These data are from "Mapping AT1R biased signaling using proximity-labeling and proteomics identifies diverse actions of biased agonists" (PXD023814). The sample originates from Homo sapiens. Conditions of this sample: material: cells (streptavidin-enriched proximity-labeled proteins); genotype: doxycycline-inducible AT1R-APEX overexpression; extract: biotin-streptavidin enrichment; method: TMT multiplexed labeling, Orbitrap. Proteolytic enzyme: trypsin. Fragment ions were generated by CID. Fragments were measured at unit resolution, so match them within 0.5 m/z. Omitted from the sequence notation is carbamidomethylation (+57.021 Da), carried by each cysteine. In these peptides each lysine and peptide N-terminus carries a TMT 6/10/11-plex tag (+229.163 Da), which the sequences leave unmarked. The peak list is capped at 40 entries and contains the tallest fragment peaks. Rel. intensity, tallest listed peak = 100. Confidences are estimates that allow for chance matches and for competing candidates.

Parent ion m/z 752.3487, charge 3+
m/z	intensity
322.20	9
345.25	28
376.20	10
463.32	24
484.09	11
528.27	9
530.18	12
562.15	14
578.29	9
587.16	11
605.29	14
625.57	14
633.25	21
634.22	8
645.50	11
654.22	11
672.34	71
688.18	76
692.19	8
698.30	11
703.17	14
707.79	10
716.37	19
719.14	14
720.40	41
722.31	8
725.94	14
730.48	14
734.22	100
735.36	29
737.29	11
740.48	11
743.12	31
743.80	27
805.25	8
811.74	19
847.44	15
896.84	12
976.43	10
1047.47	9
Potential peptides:
1. EYSQHN[+0.9840]GEDCGDAVSK	90%
Monoisotopic mass: 2254.0214 Da; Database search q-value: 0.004; Protein match: Calmodulin-regulated spectrin-associated protein 1 (CAMSAP1, Q5T5Y3); Position in protein: 938-953; Precursor neutral mass: 2254.024 Da
Interpreted peaks:
322.20	9	unassigned
345.25	28	unassigned
376.20	10	y1
463.32	24	y2
484.09	11	unassigned
528.27	9	unassigned
530.18	12	unassigned
562.15	14	y3
578.29	9	unassigned
587.16	11	unassigned
605.29	14	y9++
625.57	14	unassigned
633.25	21	y4
634.22	8	y4 isotope
645.50	11	b9++
654.22	11	unassigned
672.34	71	unassigned
688.18	76	unassigned
692.19	8	unassigned
698.30	11	unassigned
703.17	14	unassigned
707.79	10	unassigned
716.37	19	unassigned
719.14	14	b4-H2O
720.40	41	unassigned
722.31	8	unassigned
725.94	14	b10++
730.48	14	unassigned
734.22	100	unassigned
735.36	29	unassigned
737.29	11	b4
740.48	11	unassigned
743.12	31	unassigned
743.80	27	unassigned
805.25	8	y6
811.74	19	b12++
847.44	15	b13++
896.84	12	b14++
976.43	10	unassigned
1047.47	9	unassigned